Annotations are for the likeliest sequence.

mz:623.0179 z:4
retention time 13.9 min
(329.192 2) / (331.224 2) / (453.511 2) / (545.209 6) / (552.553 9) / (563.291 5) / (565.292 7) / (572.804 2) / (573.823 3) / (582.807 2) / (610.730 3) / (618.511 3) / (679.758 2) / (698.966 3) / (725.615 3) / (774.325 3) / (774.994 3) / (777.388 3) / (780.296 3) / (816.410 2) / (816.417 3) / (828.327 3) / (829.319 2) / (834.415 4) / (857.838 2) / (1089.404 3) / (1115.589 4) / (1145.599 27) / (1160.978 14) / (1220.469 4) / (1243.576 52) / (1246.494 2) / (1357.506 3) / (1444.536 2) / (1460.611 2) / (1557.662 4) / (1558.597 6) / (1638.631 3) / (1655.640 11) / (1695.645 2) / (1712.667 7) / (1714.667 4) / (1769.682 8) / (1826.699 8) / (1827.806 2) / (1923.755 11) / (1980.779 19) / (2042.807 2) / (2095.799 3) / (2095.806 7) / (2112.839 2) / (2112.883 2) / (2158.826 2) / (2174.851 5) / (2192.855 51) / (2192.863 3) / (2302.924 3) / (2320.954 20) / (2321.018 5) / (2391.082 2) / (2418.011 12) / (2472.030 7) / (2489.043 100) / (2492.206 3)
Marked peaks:
mz,ion
331.224,y2
1089.404,y9
545.209,y9^2
1220.469,y10
610.730,y10^2
1357.506,y11
1444.536,y12
1558.597,y14
1655.640,y15
828.327,y15^2
552.553,y15^3
1712.667,y16
1769.682,y17
1826.699,y18
1923.755,y19
1980.779,y20
2095.806,y21
2192.855,y22
2320.954,y23
1160.978,y23^2
774.325,y23^3
2418.011,y24
777.388,b9
834.415,b10
2158.826,b23
1638.631,y15-NH3
1695.645,y16-NH3
2174.851,y22-H2O
2302.924,y23-H2O
816.410,b10-H2O
618.511,p-H2O^4
2489.043,p
Ranked matches:
1. APKPDGPGGGPGGSHMGGNY(+79.97)GDDRR (very strong, 99%)
PTMs: phosphorylation on Y20; Theoretical neutral mass: 2488.0339 Da; Cleavages seen: 16 of 24; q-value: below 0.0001; Protein match: RNA-binding protein FUS (FUS, P35637); Location: 449-473; Species: Homo sapiens; Residues the ladder does not order: G17-D23

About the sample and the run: Organism: Homo sapiens. Conditions of this sample: strain: HEK293T; material: cell lysate; extract: TiO2 phosphopeptide enrichment. Digestion enzyme: trypsin.